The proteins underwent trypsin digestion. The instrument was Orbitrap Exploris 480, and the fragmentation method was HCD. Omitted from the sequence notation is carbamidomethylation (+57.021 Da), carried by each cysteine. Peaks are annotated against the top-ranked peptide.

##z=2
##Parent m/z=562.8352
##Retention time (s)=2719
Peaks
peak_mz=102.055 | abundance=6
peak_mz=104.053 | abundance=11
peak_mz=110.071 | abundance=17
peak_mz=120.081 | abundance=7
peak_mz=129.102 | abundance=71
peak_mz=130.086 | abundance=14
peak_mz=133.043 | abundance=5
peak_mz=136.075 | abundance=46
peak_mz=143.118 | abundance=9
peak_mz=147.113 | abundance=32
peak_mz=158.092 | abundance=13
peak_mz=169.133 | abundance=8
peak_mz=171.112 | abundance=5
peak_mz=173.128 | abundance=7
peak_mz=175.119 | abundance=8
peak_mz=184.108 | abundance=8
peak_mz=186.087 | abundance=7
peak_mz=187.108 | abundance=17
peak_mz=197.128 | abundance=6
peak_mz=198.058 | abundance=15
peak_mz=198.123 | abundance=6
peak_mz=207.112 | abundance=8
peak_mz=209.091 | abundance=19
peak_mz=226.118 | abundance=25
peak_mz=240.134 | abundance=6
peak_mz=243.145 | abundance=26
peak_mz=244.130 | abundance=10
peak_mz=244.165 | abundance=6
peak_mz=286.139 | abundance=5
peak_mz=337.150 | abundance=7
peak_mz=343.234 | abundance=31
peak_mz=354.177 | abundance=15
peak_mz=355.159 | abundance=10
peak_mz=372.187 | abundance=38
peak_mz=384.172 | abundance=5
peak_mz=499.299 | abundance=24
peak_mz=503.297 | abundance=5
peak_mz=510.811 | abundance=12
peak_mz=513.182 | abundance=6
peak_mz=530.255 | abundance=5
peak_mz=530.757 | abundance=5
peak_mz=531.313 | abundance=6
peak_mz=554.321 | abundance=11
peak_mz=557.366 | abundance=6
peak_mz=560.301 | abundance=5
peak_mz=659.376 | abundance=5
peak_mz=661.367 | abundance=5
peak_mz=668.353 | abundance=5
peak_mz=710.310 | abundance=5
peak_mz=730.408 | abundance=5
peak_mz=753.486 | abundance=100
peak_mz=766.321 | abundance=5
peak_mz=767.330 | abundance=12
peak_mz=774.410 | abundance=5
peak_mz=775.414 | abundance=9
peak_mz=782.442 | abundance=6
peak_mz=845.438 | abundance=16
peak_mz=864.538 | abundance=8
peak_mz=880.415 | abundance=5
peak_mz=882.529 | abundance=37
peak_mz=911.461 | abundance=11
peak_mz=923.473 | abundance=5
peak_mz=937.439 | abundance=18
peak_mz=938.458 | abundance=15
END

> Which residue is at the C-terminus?
Lysine, K.

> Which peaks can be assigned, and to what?
147.11 y1; 343.23 y3; 557.37 y5; 753.49 y7; 882.53 y8; 243.15 b2; 372.19 b3; 782.44 b7; 129.10 y1-18; 130.09 y1-17; 226.12 b2-17; 354.18 b3-18; 355.16 b3-17; 554.32 parent-17^2; 102.06 imm E

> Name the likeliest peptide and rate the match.
NKEPVTLPVK (prob. 99%)

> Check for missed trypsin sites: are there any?
1 missed: after K2.

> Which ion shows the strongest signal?
The peak at m/z 753.486 comes from y7, that is, the last 7 residues (PVTLPVK), charge 1+.

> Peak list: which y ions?
y1, y3, y5, y7 and y8.